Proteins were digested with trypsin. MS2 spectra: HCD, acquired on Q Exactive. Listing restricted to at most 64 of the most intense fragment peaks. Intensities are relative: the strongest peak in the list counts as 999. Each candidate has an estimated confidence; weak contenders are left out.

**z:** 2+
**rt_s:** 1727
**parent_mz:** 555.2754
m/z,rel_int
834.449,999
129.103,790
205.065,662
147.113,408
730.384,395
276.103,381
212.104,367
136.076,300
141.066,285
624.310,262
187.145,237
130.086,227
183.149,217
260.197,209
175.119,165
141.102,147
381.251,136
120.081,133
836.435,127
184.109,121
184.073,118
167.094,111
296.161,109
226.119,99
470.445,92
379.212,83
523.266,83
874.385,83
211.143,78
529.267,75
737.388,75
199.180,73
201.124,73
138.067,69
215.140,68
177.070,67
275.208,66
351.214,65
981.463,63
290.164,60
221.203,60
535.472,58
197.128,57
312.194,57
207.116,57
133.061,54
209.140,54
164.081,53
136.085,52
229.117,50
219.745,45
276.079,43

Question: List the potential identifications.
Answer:
- M(ox)GAPITAYNR - very strong

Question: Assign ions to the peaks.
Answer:
834.449,y7
205.065,b2
276.103,b3
212.104,b3-CH4SO
136.076,imm. Y
141.066,b2-CH4SO
624.310,y5
175.119,y1
226.119,GAP internal
523.266,y4
737.388,y6
177.070,a2
312.194,PIT internal

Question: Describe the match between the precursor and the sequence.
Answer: The error is +2.4 ppm relative to the theoretical m/z of 555.2740.

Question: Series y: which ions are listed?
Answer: y1, y4, y5, y6 and y7.